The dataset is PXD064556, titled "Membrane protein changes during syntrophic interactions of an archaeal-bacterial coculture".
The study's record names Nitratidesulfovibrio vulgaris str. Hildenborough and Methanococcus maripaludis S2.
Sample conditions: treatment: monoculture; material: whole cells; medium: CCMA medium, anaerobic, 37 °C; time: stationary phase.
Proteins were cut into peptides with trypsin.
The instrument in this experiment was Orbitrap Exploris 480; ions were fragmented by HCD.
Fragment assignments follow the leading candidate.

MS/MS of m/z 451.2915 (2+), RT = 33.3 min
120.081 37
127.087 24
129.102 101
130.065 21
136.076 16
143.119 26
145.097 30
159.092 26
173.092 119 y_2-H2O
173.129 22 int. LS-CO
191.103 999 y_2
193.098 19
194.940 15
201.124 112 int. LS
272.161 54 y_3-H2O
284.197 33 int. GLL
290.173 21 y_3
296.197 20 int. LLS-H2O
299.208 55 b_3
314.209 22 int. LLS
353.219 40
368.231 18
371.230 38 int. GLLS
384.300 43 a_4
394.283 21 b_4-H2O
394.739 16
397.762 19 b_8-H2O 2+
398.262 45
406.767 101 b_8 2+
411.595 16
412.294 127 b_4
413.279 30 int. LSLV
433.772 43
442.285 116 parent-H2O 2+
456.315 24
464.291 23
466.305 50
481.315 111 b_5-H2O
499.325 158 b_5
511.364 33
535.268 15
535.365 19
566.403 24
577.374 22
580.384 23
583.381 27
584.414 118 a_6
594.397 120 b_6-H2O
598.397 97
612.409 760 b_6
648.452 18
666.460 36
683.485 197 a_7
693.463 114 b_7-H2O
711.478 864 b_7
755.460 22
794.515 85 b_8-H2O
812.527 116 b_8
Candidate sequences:
1) KGLLSLVTA	0.99
Formula: C41H76N10O12
Precursor error: +4.5 ppm
Intensity explained: 83%
Cleavages seen: 6 of 8
Taxon: Methanococcus maripaludis
Neutral mass: 900.568 Da
Termini: one end was not made by the enzyme
Order not fixed by the main ion series: K1-L3